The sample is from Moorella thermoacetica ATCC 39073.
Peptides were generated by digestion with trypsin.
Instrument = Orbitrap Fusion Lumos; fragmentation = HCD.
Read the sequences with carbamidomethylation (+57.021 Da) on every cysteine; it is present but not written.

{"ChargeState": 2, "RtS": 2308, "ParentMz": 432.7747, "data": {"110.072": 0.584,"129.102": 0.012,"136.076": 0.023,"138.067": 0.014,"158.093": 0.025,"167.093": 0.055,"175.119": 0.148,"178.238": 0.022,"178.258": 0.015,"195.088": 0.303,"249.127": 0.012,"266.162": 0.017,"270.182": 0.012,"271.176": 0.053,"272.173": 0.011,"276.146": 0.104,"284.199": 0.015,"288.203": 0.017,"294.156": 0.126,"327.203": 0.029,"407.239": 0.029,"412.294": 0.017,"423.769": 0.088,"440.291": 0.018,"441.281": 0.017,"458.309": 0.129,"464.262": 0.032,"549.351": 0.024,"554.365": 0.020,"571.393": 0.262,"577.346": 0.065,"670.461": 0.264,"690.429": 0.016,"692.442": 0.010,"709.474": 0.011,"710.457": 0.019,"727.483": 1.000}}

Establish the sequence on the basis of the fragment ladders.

The 2+ precursor ion, m/z 432.7747, has neutral mass 863.535 Da.

Series: y; read from: C-terminus; start: water plus a proton (19.018):
y1 175.119: +156.101 = R
y2 288.203: +113.084 = L/I
y4 458.309: +170.106 = a gap that could be A + V, or G + L/I
y5 571.393: +113.084 = L/I
y6 670.461: +99.068 = V
y7 727.483: +57.022 = G
Taking the last y ion from MH+ leaves 137.06 = H

Reading the b ions from the N-terminus, with a proton (1.007) as the start:
b2 195.088: +194.081 = a gap that could be G + H
b3 294.156: +99.068 = V
b4 407.239: +113.083 = L/I
b5 464.262: +57.023 = G
b6 577.346: +113.084 = L/I
b7 690.429: +113.083 = L/I
Interval from the last b ion to the full peptide (MH+ less H2O): 156.10 = R

The peptide comes out as HGVLGILR, calculated mass 863.534 Da. The masses do not tell L from I, so that choice is not read from the ladders.

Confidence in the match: near certain, 99%
Fragment assignments: imm(H) (110.07), y1-NH3 (158.09), a2 (167.09), y1 (175.12), b2 (195.09), a3 (266.16), internal GVL (270.18), y2-NH3 (271.18), b3-H2O (276.15), internal LGI (284.20), y2 (288.20), b3 (294.16), internal GVLG (327.20), b4 (407.24), parent-H2O++ (423.77), y4-NH3 (441.28), y4 (458.31), b5 (464.26), a6 (549.35), y5-NH3 (554.37), y5 (571.39), b6 (577.35), y6 (670.46), b7 (690.43), y7-NH3 (710.46), y7 (727.48)